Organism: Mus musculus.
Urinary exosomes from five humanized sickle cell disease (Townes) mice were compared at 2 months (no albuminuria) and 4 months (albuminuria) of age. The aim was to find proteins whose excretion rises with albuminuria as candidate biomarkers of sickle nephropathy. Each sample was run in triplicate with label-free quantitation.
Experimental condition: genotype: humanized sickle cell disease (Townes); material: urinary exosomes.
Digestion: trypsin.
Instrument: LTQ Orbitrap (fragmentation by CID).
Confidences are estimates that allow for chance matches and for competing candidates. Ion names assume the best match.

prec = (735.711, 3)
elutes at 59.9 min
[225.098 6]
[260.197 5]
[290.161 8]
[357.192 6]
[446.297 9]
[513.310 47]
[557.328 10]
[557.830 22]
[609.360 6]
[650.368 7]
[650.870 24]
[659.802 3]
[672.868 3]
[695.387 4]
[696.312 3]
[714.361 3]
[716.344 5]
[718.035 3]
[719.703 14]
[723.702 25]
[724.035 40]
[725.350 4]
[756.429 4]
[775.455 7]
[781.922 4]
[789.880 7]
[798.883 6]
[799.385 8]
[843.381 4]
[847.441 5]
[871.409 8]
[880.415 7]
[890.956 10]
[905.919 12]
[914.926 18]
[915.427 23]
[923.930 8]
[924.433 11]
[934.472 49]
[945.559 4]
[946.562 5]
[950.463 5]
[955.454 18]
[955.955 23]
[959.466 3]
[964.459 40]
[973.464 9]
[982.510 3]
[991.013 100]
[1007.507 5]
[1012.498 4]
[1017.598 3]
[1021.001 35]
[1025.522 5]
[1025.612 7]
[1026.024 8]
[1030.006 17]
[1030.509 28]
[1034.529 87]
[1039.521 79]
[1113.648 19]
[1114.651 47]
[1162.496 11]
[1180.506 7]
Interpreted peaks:
260.197 → y2+
446.297 → y4+
609.360 → y5+
756.429 → y6+
1025.612 → y8+
513.310 → y8++
672.868 → y11++
781.922 → y13++
847.441 → y14++
890.956 → y15++
934.472 → y16++
991.013 → y17++
1034.529 → y18++
225.098 → b2+
1180.506 → b11+
725.350 → b13++
798.883 → b14++
880.415 → b15++
923.930 → b16++
973.464 → b17++
1030.006 → b18++
1025.522 → y18-H2O++
1026.024 → y18-NH3++
696.312 → b7-H2O+
843.381 → b8-H2O+
1162.496 → b11-H2O+
659.802 → b12-H2O++
716.344 → b13-H2O++
789.880 → b14-H2O++
871.409 → b15-H2O++
914.926 → b16-H2O++
964.459 → b17-H2O++
1021.001 → b18-H2O++
799.385 → b14++ isotope
915.427 → b16-H2O++ isotope
924.433 → b16++ isotope
1030.509 → b18++ isotope
Sequences that fit:
1) HSLSSMAFFGDRIFYSVLK: 0.99
PTMs: none
Formula: C103H153N25O27S
Calculated monoisotopic mass: 2204.1088 Da
Species: Mus musculus
Order not shown by the fragments: A7-F8, F9-D11, R12-I13